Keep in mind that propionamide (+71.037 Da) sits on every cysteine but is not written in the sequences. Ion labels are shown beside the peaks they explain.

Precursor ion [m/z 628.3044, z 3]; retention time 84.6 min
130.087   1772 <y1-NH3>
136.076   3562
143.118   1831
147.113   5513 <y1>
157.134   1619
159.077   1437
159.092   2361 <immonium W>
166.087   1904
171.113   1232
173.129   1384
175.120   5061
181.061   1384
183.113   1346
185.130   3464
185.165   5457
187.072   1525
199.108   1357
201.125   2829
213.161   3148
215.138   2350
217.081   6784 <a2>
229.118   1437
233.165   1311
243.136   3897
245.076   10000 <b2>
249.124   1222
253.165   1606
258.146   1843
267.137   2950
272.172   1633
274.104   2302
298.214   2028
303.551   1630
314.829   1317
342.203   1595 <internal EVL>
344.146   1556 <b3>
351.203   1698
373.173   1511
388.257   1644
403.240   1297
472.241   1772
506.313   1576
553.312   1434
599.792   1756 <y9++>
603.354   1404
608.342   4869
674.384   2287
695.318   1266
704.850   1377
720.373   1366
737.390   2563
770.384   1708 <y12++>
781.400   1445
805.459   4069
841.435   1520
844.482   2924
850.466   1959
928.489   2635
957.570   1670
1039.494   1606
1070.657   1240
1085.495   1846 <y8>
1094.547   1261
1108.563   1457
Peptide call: DEVLEVLEDGHQWWK (confidence 0.90)
Modified residues: none | Precursor mass error: +0.9 ppm | Intensity explained: 24% | Backbone bonds with an ion: 5 of 14 | Protein: Epidermal growth factor receptor kinase substrate 8-like protein 2 (EPS8L2, G5E5T1) | Species: Bos taurus
Probably co-isolated: ASDVVLGFDELEGYLQK (3+, m/z 628.32): 159.077 b2, 274.104 b3, 373.173 b4, 388.257 y3, 472.241 b5, 608.342 y5, 850.466 y7

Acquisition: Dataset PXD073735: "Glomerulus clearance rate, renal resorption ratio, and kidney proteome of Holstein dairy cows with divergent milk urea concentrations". Biological source: Bos taurus. Experimental condition: strain: German Holstein; material: kidney cortex and medulla; medium: total mixed ration, 15% crude protein. enzyme=trypsin. The spectra were recorded on Q Exactive HF.